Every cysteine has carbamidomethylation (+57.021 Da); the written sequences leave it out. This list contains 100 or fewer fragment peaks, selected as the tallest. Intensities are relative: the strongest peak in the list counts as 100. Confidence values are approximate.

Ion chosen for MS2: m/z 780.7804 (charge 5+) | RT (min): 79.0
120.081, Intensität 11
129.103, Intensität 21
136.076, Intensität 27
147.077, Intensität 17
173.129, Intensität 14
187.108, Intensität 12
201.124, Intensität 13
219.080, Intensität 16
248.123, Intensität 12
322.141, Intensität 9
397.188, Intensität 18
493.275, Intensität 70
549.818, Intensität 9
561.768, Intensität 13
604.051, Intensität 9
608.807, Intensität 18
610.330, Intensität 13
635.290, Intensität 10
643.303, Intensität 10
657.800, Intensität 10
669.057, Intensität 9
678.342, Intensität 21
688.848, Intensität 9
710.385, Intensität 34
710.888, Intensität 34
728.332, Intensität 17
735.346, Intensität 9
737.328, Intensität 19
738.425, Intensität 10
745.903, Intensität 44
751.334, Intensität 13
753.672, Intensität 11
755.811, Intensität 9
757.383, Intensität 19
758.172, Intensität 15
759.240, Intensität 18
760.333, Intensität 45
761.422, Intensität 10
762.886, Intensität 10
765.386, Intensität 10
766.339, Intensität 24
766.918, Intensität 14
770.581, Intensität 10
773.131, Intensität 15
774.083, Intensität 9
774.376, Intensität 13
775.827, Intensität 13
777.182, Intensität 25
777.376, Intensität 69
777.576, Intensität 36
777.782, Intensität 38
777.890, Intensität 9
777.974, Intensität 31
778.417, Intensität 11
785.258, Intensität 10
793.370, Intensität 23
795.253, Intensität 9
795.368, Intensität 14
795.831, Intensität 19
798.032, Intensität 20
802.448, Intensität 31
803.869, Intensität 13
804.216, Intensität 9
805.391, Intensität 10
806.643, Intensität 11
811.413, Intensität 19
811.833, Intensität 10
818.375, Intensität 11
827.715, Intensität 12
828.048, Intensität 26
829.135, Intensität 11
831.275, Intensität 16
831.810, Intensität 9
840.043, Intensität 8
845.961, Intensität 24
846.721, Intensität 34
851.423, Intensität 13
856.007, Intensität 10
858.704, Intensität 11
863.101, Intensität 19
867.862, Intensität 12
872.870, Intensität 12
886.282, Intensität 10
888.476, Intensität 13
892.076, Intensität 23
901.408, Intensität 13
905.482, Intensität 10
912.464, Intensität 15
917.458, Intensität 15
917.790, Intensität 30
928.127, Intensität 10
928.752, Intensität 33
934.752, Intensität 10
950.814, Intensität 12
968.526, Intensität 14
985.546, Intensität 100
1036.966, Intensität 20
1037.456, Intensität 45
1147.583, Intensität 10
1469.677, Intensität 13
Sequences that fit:
* DMFRKN[+0.9840]EEVYGVHSTYDHSLAGYTLPLQRKDTQ (98%)
Elemental formula: C171H259N47O56S | Explained intensity: 55% | Bonds covered: 16 of 32 | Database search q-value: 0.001 | Observed mass: 3898.866 Da | Stretches of unproven order: D1-K5, E7-V9, G11-V12, S14-D17, Y23-T24, P26-D31
Annotated peaks: 985.546 y8 | 493.275 y8^2 | 777.376 parent-NH3^5 | 745.903 y13^2 | 777.782 parent-NH3^5+2i | 777.576 parent-NH3^5+i | 710.888 y12^2+i | 710.385 y12^2 | 846.721 b22^3 | 802.448 y14^2 | 917.790 y24^3+i | 136.076 Y immonium | 828.048 b21^3+i | 777.182 parent-H2O^5 | 766.339 b19^3 | 845.961 y15^2 | 793.370 b6 | 678.342 b5 | 1036.966 b17^2 | 737.328 b18^3 | 863.101 y23^3 | 397.188 b6^2 | 147.077 y1 | 219.080 a2 | 917.458 y24^3 | 173.129 int SL-CO | 968.526 y8-NH3 | 795.368 b13-NH3^2 | 1469.677 b12 | 803.869 b13^2 | 201.124 int SL | 827.715 b21^3 | 248.123 y2 | 120.081 F immonium | 934.752 b24^3 | 1147.583 y20^2 | 738.425 int PLQRKD | 765.386 y20^3 | 905.482 y16-H2O^2 | 735.346 b12^2 | 549.818 y9^2 | 322.141 int GYT

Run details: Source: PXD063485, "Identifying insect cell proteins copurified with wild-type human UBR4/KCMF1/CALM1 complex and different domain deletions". The origin of the sample is Trichoplusia ni. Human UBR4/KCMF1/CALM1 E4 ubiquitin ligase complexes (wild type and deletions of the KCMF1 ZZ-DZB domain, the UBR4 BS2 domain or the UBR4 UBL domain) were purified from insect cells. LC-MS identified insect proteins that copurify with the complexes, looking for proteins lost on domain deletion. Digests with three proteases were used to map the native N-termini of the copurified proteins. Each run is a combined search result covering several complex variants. Conditions of this sample: strain: High Five cells; material: purified recombinant human UBR4/KCMF1/CALM1 complex with copurified insect proteins; extract: HisTrap affinity and size-exclusion purification. Cleaved with Asp-N. Spectra were recorded on Orbitrap Exploris 480 using HCD fragmentation.